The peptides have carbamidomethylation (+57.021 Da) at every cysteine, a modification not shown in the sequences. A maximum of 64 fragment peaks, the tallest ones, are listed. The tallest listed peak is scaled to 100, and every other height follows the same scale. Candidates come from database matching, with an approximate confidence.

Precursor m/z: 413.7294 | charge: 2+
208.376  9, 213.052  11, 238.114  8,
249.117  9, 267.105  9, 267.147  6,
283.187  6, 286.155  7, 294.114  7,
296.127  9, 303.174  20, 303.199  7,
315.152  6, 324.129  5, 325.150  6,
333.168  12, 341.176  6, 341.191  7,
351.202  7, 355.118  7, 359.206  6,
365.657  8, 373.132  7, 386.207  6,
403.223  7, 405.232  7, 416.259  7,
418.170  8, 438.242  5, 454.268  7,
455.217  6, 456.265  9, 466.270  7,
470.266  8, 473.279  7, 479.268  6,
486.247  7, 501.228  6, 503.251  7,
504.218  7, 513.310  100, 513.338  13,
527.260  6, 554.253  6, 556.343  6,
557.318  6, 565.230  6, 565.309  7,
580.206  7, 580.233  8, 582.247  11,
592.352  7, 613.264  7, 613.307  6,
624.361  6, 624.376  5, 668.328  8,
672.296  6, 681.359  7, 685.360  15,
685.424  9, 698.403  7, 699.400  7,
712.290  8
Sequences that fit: {"GAGQPLAGR": "95%"}
Modifications: none; Elemental formula: C34H59N13O11; Calculated monoisotopic mass: 825.4457 Da; Precursor mass error: -1.8 ppm; Explained intensity: 27%; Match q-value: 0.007; Protein: LysR-family transcriptional regulator (CCNA_03811, A0A0H3CCL0); Protein's organism: Caulobacter vibrioides; Observed mass: 825.444 Da; Order not fixed by the main ion series: G1-A2, G3-Q4, A7-R9
Assignments: y3 +AGR = 303.17; y4 +L = 416.26; y5 +P = 513.31; y7 +GQ = 698.40; y3-NH3 = 286.16; y7-NH3 = 681.36; y7-NH3(2+) = 341.19

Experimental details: organism=Caulobacter vibrioides NA1000. Conditions of this sample: strain: NA1000; medium: PYE. The peptides result from digestion with trypsin. The measurements were made on timsTOF Pro.